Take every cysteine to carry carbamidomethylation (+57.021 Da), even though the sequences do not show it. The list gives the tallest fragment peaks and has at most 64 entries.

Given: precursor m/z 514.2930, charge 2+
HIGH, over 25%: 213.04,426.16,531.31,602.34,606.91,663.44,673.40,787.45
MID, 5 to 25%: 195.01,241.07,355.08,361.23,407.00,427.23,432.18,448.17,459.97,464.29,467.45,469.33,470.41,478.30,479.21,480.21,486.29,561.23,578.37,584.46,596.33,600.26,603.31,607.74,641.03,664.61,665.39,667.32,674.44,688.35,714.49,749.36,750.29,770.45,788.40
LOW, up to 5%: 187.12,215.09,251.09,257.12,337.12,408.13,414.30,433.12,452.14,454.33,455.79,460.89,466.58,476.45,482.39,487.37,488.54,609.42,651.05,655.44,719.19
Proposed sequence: (+26)-DVNAAVATIK (0.70)
Precursor neutral mass: 1026.571 Da
Annotation: a2 at 213.04, b2 at 241.07, b3-H2O at 337.12, b3 at 355.08, y3 at 361.23, y4-H2O at 414.30, b4 at 426.16, b4 13C at 427.23, y4 at 432.18, y4 13C at 433.12, b5-H2O at 479.21, y5 at 531.31, b6 at 596.33, y6 at 602.34, y6 13C at 603.31, y7-H2O at 655.44, b7 at 667.32, y7 at 673.40, y7 13C at 674.44, y8-NH3 at 770.45, y8 at 787.45, y8 13C at 788.40

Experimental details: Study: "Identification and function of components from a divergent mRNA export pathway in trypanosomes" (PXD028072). Derived from Trypanosoma cruzi Dm28c. Experimental condition: strain: Dm28c; genotype: wild type. The protease here was trypsin. The spectra were recorded on LTQ Orbitrap XL ETD. Expect fragment mass errors of up to 0.5 m/z.